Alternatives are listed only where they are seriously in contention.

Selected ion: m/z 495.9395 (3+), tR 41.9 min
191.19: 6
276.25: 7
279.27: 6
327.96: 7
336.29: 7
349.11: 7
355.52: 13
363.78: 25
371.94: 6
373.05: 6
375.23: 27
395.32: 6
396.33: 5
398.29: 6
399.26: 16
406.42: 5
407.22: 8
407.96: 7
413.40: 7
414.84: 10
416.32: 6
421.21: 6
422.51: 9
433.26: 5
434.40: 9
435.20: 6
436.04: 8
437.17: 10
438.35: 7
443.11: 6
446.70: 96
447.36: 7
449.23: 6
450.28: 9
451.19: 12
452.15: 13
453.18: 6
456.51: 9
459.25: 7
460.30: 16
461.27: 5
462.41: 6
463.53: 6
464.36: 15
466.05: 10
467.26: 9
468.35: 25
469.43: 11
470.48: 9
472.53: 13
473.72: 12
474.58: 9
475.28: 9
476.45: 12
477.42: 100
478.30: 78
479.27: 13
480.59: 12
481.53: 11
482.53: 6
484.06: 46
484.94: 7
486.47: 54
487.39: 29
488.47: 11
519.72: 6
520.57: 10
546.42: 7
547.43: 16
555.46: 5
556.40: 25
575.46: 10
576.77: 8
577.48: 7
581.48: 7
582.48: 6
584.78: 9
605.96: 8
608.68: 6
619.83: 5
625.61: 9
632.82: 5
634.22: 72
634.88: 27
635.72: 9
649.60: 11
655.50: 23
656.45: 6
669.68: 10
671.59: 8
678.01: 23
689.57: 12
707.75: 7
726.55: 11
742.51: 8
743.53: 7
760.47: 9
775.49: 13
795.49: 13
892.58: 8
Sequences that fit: {"IGEGAQVAANSLVTR": "99%"}
Calculated monoisotopic mass: 1484.7947 Da | Precursor error: +1.3 ppm | Matched intensity: 14% | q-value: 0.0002 | Order not shown by the fragments: I1-Q6, S11-L12, T14-R15
Peak labels: 276.25 -> y2, 363.78 -> b8++, 375.23 -> y3, 399.26 -> b9++, 416.32 -> y8++, 456.51 -> b10++, 466.05 -> y9++, 556.40 -> b6 or b12++, 575.46 -> y5, 655.50 -> b7, 689.57 -> y6, 726.55 -> b8, 760.47 -> y7

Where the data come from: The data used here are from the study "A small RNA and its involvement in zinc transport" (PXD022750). Source organism: Haloferax volcanii. The sample: strain: H66; genotype: wild type; material: cells; extract: cytosolic fraction; medium: Hv-Ca medium with uracil; time: exponential phase (OD650 0.6-0.74). Proteolysis was carried out with trypsin. Instrument: LTQ Orbitrap Velos, CID. Fragment masses are of low resolution, good to about 0.5 m/z.